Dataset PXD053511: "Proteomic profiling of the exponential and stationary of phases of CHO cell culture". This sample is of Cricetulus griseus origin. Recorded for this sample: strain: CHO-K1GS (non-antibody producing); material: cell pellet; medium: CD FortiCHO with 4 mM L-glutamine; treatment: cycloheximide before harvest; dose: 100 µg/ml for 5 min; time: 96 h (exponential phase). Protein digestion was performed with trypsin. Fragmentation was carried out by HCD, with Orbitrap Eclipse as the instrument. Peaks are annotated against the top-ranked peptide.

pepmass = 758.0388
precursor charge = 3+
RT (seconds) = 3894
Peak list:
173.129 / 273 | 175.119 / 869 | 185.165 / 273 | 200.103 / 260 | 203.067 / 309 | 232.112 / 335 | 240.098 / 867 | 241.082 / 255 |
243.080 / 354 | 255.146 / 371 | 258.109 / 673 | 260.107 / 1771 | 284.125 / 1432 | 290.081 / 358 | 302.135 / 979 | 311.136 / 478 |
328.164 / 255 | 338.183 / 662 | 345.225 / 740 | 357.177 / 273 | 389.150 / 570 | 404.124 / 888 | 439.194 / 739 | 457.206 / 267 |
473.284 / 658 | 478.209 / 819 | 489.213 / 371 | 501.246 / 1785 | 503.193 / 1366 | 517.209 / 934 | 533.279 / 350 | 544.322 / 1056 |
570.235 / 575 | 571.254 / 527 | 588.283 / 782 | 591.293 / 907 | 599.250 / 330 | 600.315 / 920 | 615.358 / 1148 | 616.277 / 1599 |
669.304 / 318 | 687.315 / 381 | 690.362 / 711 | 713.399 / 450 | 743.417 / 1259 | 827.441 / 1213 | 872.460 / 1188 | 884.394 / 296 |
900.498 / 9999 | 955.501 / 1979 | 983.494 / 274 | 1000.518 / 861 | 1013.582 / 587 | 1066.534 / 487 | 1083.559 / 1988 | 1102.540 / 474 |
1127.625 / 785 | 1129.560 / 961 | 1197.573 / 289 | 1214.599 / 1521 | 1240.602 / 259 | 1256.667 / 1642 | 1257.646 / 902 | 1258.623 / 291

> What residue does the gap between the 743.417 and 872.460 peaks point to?
The observed gap, 129.043, agrees with the residue mass of glutamate (E), 129.043.

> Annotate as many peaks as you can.
175.119 y1
345.225 y3
473.284 y4
544.322 y5
615.358 y6
743.417 y7
872.460 y8
1000.518 y9
1129.560 y10
258.109 b2
457.206 b4
687.315 b6
983.494 y9-NH3
1240.602 y11-NH3
240.098 b2-H2O
241.082 b2-NH3
311.136 b3-H2O
439.194 b4-H2O
570.235 b5-H2O
669.304 b6-H2O
884.394 b8-H2O
328.164 internal QAQ

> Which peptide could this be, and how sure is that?
EQAQMVQSLQEQEQAAQGLR - very strong, 99%
Likely co-fragmented peptide: DSVMQQNLVYYR [z=2] - b2 203.067, b3 302.135, y2 338.183, y3 501.246, y4 600.315, y5 713.399, y6 827.441, y7 955.501, y8 1083.559, y9 1214.599